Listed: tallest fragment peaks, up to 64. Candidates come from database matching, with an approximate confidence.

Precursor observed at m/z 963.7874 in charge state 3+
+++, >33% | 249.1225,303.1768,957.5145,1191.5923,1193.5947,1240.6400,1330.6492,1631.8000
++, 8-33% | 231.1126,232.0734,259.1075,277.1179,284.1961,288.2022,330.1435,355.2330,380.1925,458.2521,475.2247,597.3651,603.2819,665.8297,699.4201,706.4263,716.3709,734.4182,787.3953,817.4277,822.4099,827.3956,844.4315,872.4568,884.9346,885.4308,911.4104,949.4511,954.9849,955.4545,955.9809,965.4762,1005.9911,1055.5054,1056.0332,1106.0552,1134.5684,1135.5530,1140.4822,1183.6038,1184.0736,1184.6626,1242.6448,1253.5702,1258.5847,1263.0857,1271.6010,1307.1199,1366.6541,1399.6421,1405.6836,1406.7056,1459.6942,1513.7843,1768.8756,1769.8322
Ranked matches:
#1 EFAC[Carbamidomethyl]NGTVIEHPEYGEVLQLQGDQR: 0.99
Modifications: carbamidomethylation on C4
Calculated monoisotopic mass: 2888.3399 Da
Matched intensity: 47%
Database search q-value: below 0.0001
Taxon: Nasonia vitripennis
Observed mass: 2888.340 Da
Annotation:
303.18  y2
475.22  y4
603.28  y5
716.37  y6
844.43  y7
957.51  y8
1242.64  y11
1405.68  y12
1631.80  y14
1768.88  y15
884.93  y15 2+
949.45  y16 2+
1005.99  y17 2+
1106.06  y19 2+
1134.57  y20 2+
1191.59  y21 2+
1271.60  y22 2+
1307.12  y23 2+
277.12  b2
827.40  y7-NH3
1263.09  y22-NH3 2+
259.11  b2-H2O
330.14  b3-H2O
249.12  a2
232.07  int(AC[Carbamidomethyl])
355.23  int(LQL)
380.19  int(IEH)
885.43  y15 2+ iso1

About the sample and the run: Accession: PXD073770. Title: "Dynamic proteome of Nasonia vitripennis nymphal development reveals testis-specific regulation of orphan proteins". The sample comes from Nasonia vitripennis. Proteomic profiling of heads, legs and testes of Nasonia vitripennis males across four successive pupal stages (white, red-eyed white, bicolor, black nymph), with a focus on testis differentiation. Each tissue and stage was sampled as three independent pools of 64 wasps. Proteins were cut into peptides with trypsin. Measured on Q Exactive HF.